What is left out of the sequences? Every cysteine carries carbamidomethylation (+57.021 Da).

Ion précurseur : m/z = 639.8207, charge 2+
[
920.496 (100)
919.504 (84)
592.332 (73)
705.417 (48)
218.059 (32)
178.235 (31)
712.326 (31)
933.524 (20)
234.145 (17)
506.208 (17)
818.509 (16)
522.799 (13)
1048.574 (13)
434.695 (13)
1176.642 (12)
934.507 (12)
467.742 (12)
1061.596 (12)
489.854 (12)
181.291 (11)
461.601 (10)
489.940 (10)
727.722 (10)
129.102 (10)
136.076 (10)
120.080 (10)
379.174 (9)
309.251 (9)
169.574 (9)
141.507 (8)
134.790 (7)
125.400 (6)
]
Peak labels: y2 +SK at 234.145, y6 at 592.332, y7 +L at 705.417, y8 +L at 818.509, y9 +D at 933.524, y10 +Q at 1061.596, b2 +GC at 218.059, y1-H2O at 129.102
Putative peptide: GCQDLLGSTISK
Confidence: 99%
Mods: only the fixed ones
Calculated mass: 1277.6286 Da
Matched intensity: 33%
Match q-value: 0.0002
Order taken from the database: G1-C2, G7-I10, S11-K12

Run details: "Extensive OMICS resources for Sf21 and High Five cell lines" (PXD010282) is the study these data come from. The study covers Spodoptera frugiperda and Trichoplusia ni. The sample: strain: High Five; material: cells; extract: tryptic peptides, high pH reversed-phase prefractionated; method: MaxQuant Andromeda peak list, HCD FTMS. The digesting enzyme was trypsin. These are deconvoluted peaks, so an ion of higher charge, the precursor included, can appear at its 1+ m/z.